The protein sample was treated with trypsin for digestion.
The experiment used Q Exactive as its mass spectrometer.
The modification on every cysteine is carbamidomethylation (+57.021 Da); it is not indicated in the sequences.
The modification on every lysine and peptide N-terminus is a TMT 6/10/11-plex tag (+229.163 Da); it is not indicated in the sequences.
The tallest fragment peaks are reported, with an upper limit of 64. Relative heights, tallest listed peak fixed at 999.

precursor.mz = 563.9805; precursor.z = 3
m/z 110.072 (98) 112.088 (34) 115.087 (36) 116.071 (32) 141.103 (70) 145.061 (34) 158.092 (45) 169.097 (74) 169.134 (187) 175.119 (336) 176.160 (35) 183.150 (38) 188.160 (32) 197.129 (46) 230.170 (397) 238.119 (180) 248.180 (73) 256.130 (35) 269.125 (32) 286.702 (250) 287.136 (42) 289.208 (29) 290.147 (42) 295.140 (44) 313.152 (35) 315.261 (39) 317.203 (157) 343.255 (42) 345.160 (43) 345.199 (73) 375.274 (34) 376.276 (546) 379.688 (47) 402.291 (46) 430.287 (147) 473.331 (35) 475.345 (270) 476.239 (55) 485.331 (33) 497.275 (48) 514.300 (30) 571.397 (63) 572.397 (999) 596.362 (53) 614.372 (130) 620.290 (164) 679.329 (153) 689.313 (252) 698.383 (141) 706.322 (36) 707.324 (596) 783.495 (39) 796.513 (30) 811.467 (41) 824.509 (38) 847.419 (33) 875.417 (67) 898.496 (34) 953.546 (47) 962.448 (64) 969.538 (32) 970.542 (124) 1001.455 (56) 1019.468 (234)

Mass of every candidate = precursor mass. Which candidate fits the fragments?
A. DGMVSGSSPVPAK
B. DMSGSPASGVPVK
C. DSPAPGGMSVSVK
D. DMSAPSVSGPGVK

DMSGSPASGVPVK, choice B.

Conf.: 0.99
What each peak is: 141.103 = internal PA-CO, 145.061 = internal SG, 169.097 = internal PA, 169.134 = internal VP-CO, 197.129 = internal VP, 230.170 = tag ion, 238.119 = internal SPA-H2O, 256.130 = internal SPA, 286.702 = y3++, 313.152 = internal GSPA, 317.203 = a1, 345.199 = b1, 376.276 = y1, 475.345 = y2, 476.239 = b2, 572.397 = y3, 620.290 = b4, 679.329 = a5, 689.313 = b5-H2O, 707.324 = b5, 847.419 = a7, 875.417 = b7, 962.448 = b8, 1001.455 = b9-H2O, 1019.468 = b9